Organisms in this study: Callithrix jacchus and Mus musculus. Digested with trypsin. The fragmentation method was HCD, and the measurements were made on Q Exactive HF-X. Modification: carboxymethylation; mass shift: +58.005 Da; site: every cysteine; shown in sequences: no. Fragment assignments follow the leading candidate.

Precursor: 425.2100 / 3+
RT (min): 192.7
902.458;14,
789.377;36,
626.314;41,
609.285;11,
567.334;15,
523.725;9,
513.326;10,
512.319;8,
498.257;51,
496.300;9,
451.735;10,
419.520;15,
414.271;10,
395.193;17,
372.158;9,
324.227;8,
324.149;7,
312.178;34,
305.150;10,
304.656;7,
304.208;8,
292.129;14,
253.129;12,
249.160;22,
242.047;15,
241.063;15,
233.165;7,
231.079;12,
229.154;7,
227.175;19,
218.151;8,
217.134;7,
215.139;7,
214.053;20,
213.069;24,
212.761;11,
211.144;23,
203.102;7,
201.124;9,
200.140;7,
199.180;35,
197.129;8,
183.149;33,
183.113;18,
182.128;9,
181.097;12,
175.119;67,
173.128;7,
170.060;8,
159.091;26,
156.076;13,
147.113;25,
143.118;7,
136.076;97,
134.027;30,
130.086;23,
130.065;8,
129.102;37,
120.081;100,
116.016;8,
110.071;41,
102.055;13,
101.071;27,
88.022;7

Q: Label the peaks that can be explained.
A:
m/z 175.119: y1+
m/z 312.178: y2+
m/z 498.257: y3+
m/z 626.314: y4+
m/z 789.377: y5+
m/z 395.193: y5++
m/z 902.458: y6+
m/z 451.735: y6++
m/z 372.158: b3+
m/z 609.285: y4-NH3+
m/z 305.150: y4-NH3++
m/z 241.063: b2-H2O+
m/z 134.027: a1+
m/z 231.079: a2+
m/z 183.149: PL-CO internal
m/z 199.180: LL-CO internal
m/z 211.144: PL internal
m/z 227.175: LL internal
m/z 292.129: YQ internal
m/z 324.227: PLL internal
m/z 101.071: immonium Q
m/z 110.071: immonium H
m/z 136.076: immonium Y
m/z 159.091: immonium W

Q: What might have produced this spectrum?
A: CPLLYQWHR (almost certain)

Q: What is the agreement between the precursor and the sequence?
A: We calculate m/z 425.2097, so the error is +0.6 ppm.

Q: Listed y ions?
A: y1, y2, y3, y4, y5 and y6.

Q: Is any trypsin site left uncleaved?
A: Zero missed sites.

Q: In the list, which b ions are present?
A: b3.